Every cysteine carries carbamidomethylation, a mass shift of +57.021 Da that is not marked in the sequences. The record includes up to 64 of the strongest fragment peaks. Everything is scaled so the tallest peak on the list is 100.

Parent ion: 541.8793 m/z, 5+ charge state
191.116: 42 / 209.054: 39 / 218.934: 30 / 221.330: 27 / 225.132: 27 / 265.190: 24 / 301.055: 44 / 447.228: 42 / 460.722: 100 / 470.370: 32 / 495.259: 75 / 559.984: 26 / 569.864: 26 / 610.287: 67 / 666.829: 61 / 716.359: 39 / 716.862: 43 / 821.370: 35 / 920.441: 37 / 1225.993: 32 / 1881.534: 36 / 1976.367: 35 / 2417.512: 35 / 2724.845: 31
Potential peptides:
- AHHDVFNVLLQVLDDGRLTDSQGR - probable
Modified residues: none; Precursor mass error: -3.0 ppm; Share of listed intensity explained: 51%; Bond coverage: 7 of 23; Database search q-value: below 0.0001; Protein: Chaperone protein ClpB (clpB, A0A0K2GCG7); Protein positions: 685-708; Organism: Nitrospira moscoviensis
Annotated peaks:
191.116: 42 n/a / 209.054: 39 n/a / 218.934: 30 n/a / 221.330: 27 n/a / 225.132: 27 n/a / 265.190: 24 n/a / 301.055: 44 n/a / 447.228: 42 y(4) / 460.722: 100 b(8)²⁺ / 470.370: 32 n/a / 495.259: 75 y(9)²⁺ / 559.984: 26 n/a / 569.864: 26 n/a / 610.287: 67 y(11)²⁺ / 666.829: 61 y(12)²⁺ / 716.359: 39 y(13)²⁺ / 716.862: 43 y(13)²⁺+i / 821.370: 35 b(7) / 920.441: 37 b(8) / 1225.993: 32 n/a / 1881.534: 36 n/a / 1976.367: 35 n/a / 2417.512: 35 n/a / 2724.845: 31 n/a

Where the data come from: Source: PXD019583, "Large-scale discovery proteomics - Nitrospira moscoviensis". The sample was obtained from Nitrospira moscoviensis. Experimental condition: run type: fraction series; strain: M-1; genome: NZ_CP011801.1; material: cells; medium: NOB mineral salts medium with nitrite; setting: membrane bioreactor, steady state; extract: soluble protein fraction, high pH reversed-phase fractionated; fraction: high pH fraction 8. Enzyme used for proteolysis: trypsin. Source instrument: Q Exactive.